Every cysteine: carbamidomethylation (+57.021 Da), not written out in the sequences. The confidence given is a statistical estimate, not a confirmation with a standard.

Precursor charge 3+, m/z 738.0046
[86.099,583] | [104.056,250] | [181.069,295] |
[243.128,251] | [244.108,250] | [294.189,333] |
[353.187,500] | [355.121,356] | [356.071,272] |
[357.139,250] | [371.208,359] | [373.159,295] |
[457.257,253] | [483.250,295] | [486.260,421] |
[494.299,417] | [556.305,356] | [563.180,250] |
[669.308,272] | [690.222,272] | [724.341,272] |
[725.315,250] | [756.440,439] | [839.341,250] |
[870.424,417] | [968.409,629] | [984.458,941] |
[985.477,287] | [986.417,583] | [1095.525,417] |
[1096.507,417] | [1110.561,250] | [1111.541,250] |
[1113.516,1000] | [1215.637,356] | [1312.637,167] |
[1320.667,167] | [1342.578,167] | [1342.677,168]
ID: ELQENQDEIENMMNSIFK
Conf.: strong, 90%
PTMs: none; Backbone bonds with an ion: 5 of 17; Taxon: Homo sapiens; Order not fixed by the main ion series: E1-E8, M12-N14, S15-K18
Explained peaks: imm(L/I) (86.099), b(3)-H2O (353.187), y(4) (494.299), y(11)-H2O++ (669.308), b(6)-H2O (724.341), b(6)-NH3 (725.315), b(7)-H2O (839.341), y(7) (870.424), b(8)-H2O (968.409), y(8) (984.458), b(8) (986.417), y(9) (1113.516), b(11) (1342.578)

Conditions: The material is from Homo sapiens. Sample conditions: strain: 585A1 induced pluripotent stem cell line; material: cells. enzyme=trypsin. Mass spectrometer: TripleTOF 5600.